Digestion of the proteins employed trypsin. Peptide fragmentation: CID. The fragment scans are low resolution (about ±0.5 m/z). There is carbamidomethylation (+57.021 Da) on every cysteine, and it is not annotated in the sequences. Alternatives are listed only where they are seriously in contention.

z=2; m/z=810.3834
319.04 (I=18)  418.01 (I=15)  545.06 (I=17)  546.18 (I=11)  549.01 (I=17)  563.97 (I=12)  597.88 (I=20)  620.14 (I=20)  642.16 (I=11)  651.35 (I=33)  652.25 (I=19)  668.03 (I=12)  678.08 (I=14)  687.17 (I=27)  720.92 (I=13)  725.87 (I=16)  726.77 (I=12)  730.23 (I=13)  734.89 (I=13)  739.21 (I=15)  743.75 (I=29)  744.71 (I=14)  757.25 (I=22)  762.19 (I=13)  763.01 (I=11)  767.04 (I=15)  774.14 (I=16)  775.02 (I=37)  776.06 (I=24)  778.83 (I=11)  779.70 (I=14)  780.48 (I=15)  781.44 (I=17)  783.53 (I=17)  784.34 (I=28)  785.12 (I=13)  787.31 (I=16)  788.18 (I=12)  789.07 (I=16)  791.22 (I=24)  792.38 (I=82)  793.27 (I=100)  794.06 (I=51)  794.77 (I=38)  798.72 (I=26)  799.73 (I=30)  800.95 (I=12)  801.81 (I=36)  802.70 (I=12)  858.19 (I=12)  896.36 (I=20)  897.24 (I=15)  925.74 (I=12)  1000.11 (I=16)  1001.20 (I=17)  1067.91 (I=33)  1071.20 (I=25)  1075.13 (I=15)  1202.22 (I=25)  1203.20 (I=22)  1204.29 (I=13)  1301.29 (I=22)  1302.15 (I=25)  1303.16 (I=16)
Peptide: KLESSPSEAAAMVAND
Estimated confidence: 99%
Formula: C66H110N18O27S; Matched intensity: 21%; Bonds covered: 7 of 15; Stretches of unproven order: K1-S5, S7-E8, A14-D16
Peak assignments:
319.04 → y3
418.01 → y4
549.01 → y5
620.14 → y6
762.19 → y8
1075.13 → y11
545.06 → b5
642.16 → b6
858.19 → b8
1000.11 → b10
1071.20 → b11
1202.22 → b12
1301.29 → b13
651.35 → b13(2+)
1203.20 → b12 M+1